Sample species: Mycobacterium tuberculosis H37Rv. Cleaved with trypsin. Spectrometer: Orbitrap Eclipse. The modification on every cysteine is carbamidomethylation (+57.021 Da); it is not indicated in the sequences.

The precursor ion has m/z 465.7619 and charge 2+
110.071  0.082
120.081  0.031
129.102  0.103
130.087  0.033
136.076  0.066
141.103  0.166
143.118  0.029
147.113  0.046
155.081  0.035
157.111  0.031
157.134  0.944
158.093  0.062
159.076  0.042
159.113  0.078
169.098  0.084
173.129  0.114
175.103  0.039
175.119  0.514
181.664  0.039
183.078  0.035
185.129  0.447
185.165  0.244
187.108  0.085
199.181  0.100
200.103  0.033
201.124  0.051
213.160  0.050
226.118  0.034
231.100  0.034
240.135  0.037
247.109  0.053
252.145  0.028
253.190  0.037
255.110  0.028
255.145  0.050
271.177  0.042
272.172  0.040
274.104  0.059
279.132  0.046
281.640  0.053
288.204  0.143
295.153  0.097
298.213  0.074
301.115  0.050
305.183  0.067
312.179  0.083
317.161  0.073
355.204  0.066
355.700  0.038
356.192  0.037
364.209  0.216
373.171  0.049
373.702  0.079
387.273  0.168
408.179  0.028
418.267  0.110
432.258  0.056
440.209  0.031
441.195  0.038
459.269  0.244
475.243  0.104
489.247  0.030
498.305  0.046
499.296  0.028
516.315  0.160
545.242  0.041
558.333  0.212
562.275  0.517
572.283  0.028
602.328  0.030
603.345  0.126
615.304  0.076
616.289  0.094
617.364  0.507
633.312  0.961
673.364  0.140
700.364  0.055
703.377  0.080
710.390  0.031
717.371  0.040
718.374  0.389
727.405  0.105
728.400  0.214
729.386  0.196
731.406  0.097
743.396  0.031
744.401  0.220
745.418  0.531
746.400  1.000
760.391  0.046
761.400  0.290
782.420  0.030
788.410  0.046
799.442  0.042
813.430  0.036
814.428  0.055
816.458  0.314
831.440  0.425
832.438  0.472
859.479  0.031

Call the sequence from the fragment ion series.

Precursor m/z 465.7619 at 2+ works out to 929.509 Da neutral mass.

Start at 19.018 (water plus a proton) and follow the y series from the C-terminus:
y1 175.119: +156.101 = R
y2 312.179: +137.060 = H
y3 475.243: +163.064 = Y
y4 562.275: +87.032 = S
y5 633.312: +71.037 = A
y6 746.400: +113.088 = L/I
y7 859.479: +113.079 = L/I
Beyond the last y ion, up to the whole peptide (MH+): 71.04 = A

b ladder (N-terminus first), start = proton (1.007):
b2 185.129: +184.122 = perhaps A + L/I (order unknown)
b3 298.213: +113.084 = L/I

This spectrum was matched to ALLASYHR, which has a computed mass of 929.508 Da. Note that the steps do not separate L from I.

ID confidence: 99%
Interpreted peaks: H immonium (110.07); Y immonium (136.08); a2 (157.13); y1-NH3 (158.09); y1 (175.12); b2 (185.13); y4^2 (281.64); y2-NH3 (295.15); b3 (298.21); y2 (312.18); y5^2 (317.16); y6^2 (373.70); y3 (475.24); y4-NH3 (545.24); y4 (562.28); y5-H2O (615.30); y5-NH3 (616.29); y5 (633.31); y6 (746.40); y7 (859.48)
Apparently also in the isolation window: VSADVGGGLR [z=2] - b2 (187.11); y2 (288.20); b4 (373.17); y5 (459.27); y6 (558.33); y7 (673.36); y8 (744.40); y9 (831.44)